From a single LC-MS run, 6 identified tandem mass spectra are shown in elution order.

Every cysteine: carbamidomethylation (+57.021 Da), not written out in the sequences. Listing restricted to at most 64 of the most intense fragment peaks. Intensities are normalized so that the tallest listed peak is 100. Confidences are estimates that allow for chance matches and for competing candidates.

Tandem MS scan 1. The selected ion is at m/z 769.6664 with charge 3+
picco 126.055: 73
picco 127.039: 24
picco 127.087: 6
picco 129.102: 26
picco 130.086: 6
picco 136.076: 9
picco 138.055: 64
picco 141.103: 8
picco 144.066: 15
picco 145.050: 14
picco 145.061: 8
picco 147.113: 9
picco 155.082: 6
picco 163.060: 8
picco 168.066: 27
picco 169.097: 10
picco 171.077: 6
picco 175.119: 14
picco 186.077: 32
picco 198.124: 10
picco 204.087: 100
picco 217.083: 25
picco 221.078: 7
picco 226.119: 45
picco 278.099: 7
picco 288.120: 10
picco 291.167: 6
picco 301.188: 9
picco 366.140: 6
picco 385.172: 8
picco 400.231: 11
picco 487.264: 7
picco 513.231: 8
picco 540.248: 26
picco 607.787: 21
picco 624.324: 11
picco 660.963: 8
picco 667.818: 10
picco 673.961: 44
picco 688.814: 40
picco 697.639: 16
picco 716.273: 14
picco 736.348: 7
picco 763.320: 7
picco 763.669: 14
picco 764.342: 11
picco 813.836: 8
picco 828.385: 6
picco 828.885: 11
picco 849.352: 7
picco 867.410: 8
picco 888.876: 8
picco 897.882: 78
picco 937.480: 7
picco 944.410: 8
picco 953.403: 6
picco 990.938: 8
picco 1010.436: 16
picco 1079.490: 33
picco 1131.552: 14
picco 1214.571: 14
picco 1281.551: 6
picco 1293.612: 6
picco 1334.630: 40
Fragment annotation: 175.119 [y1 +R] | 400.231 [y3 +PQ] | 487.264 [y4 +S] | 624.324 [y5 +H] | 867.410 [y7 +QD] | 1079.490 [y9 +PD] | 540.248 [y9++] | 1281.551 [y11 +SD] | 763.320 [y13++ +DE] | 813.836 [y14++ +T] | 849.352 [y15++ +A] | 897.882 [y16++ +P] | 1010.436 [y18++ +PQ] | 673.961 [y18+++] | 697.639 [y19+++ +A] | 217.083 [b2 +TD] | 288.120 [b3 +A] | 385.172 [b4 +P] | 513.231 [b5 +Q] | 888.876 [y16-H2O++] | 953.403 [y17-NH3++] | 763.669 [precursor-H2O+++]
Match: TDAPQPATDESDPDQDHSPQR, near certain

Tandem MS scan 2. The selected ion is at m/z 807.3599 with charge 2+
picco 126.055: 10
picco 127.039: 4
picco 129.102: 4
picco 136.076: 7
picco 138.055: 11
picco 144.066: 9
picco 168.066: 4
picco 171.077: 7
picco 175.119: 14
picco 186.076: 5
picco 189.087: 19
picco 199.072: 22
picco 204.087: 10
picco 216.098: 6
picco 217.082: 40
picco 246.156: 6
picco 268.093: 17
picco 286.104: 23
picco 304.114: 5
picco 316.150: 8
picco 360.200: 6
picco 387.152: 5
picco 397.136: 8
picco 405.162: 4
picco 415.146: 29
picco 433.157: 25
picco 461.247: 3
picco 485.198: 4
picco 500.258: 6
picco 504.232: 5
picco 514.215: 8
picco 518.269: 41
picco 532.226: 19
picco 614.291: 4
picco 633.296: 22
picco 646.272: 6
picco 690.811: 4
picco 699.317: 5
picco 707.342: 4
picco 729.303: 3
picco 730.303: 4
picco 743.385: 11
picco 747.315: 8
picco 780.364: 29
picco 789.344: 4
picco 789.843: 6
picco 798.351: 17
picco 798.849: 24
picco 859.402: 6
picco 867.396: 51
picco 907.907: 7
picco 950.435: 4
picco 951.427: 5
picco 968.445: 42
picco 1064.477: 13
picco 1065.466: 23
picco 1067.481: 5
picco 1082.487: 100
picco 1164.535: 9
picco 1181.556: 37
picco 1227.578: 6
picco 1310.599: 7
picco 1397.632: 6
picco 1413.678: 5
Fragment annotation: 175.119 [y1 +R] | 246.156 [y2 +A] | 360.200 [y3 +N] | 461.247 [y4 +T] | 518.269 [y5 +G] | 633.296 [y6 +D] | 780.364 [y7 +F] | 867.396 [y8 +S] | 968.445 [y9 +T] | 1082.487 [y10 +N] | 1181.556 [y11 +V] | 1310.599 [y12 +E] | 1397.632 [y13 +S] | 699.317 [y13++] | 217.082 [b2 +DT] | 304.114 [b3 +S] | 433.157 [b4 +E] | 532.226 [b5 +V] | 646.272 [b6 +N] | 747.315 [b7 +T] | 500.258 [y5-H2O] | 950.435 [y9-H2O] | 951.427 [y9-NH3] | 1064.477 [y10-H2O] | 1065.466 [y10-NH3] | 1164.535 [y11-NH3] | 690.811 [y13-NH3++] | 199.072 [b2-H2O] | 286.104 [b3-H2O] | 415.146 [b4-H2O] | 514.215 [b5-H2O] | 729.303 [b7-H2O] | 189.087 [a2] | 405.162 [a4] | 504.232 [a5] | 798.351 [precursor-H2O++] | 798.849 [precursor-NH3++] | 216.098 [internal-NT] | 316.150 [internal-SEV]
Match: DTSEVNTSFDGTNAR, near certain
Further peaks fit a co-eluting peptide: RPPYTQPGSQDVSPGGGSPYNPESGSQPNNR/4 at m/z 807.63, with 743.385 [b6] | 859.402 [y8] | 1227.578 [b11] | 1413.678 [b13]

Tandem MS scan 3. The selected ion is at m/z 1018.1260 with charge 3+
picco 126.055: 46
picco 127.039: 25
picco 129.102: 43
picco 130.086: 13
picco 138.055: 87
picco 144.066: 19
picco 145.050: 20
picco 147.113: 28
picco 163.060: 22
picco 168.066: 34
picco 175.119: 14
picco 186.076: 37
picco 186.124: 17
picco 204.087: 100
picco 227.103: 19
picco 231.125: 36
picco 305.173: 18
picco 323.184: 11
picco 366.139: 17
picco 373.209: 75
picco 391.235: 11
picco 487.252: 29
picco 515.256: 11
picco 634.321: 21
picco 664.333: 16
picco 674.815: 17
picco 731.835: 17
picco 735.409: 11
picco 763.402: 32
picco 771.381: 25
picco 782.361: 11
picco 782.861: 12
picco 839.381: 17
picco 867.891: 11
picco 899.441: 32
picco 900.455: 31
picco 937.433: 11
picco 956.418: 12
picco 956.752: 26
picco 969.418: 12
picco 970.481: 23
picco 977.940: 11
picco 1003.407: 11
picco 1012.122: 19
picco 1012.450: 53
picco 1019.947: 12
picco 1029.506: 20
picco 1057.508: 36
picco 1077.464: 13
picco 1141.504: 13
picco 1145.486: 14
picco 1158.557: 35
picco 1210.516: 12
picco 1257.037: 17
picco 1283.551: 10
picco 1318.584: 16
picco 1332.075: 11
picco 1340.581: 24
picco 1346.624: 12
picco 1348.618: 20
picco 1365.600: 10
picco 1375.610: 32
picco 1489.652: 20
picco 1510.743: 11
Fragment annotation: 147.113 [y1 +K] | 373.209 [y3 +PE] | 487.252 [y4 +N] | 634.321 [y5 +F] | 771.381 [y6 +H] | 899.441 [y8 +GA] | 970.481 [y9 +A] | 1057.508 [y10 +S] | 1158.557 [y11 +T] | 1318.584 [y12 +C] | 1375.610 [y13 +G] | 1489.652 [y14 +N] | 1145.486 [y21++] | 1365.600 [y25++] | 956.418 [y26+++ +H] | 186.124 [b2 +GK] | 323.184 [b3 +H] | 664.333 [b6 +GFH] | 763.402 [b7 +V] | 900.455 [b8 +H] | 1029.506 [b9 +E] | 515.256 [b9++] | 1348.618 [b12 +FGD] | 674.815 [b12++] | 731.835 [b13++ +N] | 782.361 [b14++ +T] | 839.381 [b15++ +N] | 867.891 [b16++ +G] | 1077.464 [b20++] | 1141.504 [b22++ +GA] | 1283.551 [b24++ +HF] | 1340.581 [b25++ +N] | 129.102 [y1-H2O] | 130.086 [y1-NH3] | 305.173 [b3-H2O] | 1332.075 [b25-NH3++] | 735.409 [a7] | 1012.122 [precursor-H2O+++] | 227.103 [internal-PE] | 782.861 [b14++ iso1] | 956.752 [y26+++ iso1] | 1012.450 [precursor-H2O+++ iso1]
Match: GKHGFHVHEFGDNTNGCTSAGAHFNPEK, near certain

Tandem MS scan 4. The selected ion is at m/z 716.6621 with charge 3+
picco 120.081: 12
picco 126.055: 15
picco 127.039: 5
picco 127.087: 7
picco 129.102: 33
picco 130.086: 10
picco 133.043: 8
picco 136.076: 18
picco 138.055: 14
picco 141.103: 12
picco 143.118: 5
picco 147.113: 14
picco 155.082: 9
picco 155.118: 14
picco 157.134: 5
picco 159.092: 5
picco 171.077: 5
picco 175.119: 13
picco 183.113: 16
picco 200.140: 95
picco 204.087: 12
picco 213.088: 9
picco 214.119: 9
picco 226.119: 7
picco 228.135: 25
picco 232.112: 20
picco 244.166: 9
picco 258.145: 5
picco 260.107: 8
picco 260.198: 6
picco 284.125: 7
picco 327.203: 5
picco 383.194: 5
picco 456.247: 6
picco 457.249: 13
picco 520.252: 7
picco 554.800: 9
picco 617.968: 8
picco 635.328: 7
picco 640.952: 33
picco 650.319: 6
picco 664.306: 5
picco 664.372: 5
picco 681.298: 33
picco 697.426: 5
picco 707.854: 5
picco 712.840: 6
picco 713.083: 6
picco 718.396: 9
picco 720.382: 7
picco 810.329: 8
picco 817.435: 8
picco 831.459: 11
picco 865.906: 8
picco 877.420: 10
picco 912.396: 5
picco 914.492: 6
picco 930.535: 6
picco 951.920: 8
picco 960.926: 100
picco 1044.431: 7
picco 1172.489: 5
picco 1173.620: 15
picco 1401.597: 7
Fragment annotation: 147.113 [y1 +K] | 810.329 [y7] | 1044.431 [y9 +SF] | 1172.489 [y10 +Q] | 1401.597 [y12 +TQ] | 912.396 [y16++] | 960.926 [y17++ +P] | 640.952 [y17+++] | 228.135 [b2 +NL] | 129.102 [y1-H2O] | 130.086 [y1-NH3] | 258.145 [y2-H2O] | 951.920 [y17-H2O++] | 200.140 [a2] | 127.087 [internal-PG-CO] | 155.082 [internal-PG] | 284.125 [internal-PGE] | 383.194 [internal-PGEV] | 520.252 [internal-PGEVH] | 120.081 [imm F] | 133.043 [imm C(cam)]
Match: NLPGEVHTQQSFEGCSTEK, very likely

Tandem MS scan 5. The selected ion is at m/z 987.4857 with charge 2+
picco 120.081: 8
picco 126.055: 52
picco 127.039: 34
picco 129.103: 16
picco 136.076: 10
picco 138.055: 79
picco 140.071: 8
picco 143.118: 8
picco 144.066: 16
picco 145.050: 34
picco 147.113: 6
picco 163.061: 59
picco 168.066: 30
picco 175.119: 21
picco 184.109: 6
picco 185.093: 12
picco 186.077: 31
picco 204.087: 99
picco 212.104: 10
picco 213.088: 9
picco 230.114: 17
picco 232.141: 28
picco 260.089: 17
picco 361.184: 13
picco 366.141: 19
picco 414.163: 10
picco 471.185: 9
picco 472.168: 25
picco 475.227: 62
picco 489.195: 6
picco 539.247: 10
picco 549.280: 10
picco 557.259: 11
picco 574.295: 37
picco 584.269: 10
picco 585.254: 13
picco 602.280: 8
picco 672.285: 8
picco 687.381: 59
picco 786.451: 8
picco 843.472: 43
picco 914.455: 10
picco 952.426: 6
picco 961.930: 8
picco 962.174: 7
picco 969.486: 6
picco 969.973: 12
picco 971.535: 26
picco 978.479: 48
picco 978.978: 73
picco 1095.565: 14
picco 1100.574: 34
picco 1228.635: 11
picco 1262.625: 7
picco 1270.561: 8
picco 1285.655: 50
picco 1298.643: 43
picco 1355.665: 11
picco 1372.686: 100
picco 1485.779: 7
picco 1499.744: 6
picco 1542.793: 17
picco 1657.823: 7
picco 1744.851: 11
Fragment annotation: 175.119 [y1 +R] | 1657.823 [y14] | 1744.851 [y15 +S] | 230.114 [b3 +AAS] | 574.295 [b6 +STR] | 687.381 [b7 +L] | 585.254 [y10-NH3++] | 1270.561 [y11-NH3] | 212.104 [b3-H2O] | 978.479 [precursor-H2O++] | 978.978 [precursor-H2O++ iso1]
Match: AASSTRLTHQEANTMAER, very likely

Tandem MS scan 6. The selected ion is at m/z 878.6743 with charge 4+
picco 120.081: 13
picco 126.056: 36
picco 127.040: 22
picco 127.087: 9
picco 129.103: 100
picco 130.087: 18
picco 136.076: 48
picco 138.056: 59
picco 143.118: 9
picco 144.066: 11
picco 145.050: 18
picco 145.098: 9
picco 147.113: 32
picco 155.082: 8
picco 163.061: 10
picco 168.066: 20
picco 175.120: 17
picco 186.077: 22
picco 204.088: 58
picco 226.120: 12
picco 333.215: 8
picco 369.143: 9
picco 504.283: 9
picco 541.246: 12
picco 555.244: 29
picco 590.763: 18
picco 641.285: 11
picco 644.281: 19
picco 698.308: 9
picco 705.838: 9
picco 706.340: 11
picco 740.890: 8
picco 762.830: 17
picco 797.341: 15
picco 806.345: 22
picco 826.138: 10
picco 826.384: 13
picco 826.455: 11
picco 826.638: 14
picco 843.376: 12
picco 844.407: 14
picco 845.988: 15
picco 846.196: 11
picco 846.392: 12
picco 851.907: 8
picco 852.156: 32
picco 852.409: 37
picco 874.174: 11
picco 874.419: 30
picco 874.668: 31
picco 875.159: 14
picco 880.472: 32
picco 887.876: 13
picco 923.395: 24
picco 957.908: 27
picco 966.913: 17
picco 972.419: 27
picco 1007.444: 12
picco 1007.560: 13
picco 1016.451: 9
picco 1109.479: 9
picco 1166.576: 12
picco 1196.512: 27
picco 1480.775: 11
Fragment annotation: 147.113 [y1 +K] | 333.215 [y3 +SV] | 1007.560 [y9] | 504.283 [y9++] | 1480.775 [y14] | 740.890 [y14++] | 1166.576 [y22++] | 644.281 [b5] | 843.376 [b7 +AQ] | 972.419 [b8 +E] | 1109.479 [b9 +H] | 555.244 [b9++] | 590.763 [b10++ +A] | 641.285 [b11++ +T] | 698.308 [b12++ +N] | 762.830 [b13++ +E] | 806.345 [b14++ +S] | 887.876 [b15++ +Y] | 923.395 [b16++ +A] | 966.913 [b17++ +S] | 1016.451 [b18++ +V] | 1196.512 [b22++] | 129.103 [y1-H2O] | 130.087 [y1-NH3] | 797.341 [b14-H2O++] | 957.908 [b17-H2O++] | 1007.444 [b18-H2O++] | 874.174 [precursor-H2O++++] | 874.419 [precursor-NH3++++] | 226.120 [internal-PQ] | 136.076 [imm Y] | 874.668 [precursor-NH3++++ iso1]
Match: REWGDAQEHATNESYASVSGTDIKPQSAYSVK, near certain

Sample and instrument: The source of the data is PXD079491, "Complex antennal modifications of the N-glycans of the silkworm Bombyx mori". Sample species: Bombyx mori. Silkworm proteins, HILIC-enriched and trypsin-digested in solution (or gel bands in-gel digested), run on an Ultimate 3000 nano-HPLC with PepMap precolumn and a Q Exactive HF by LC-MS/MS. Sample conditions: extract: HILIC glycopeptide enrichment, trypsin in-solution digest. The proteins had been digested by trypsin. Mass spectrometer Q Exactive HF, fragmentation HCD.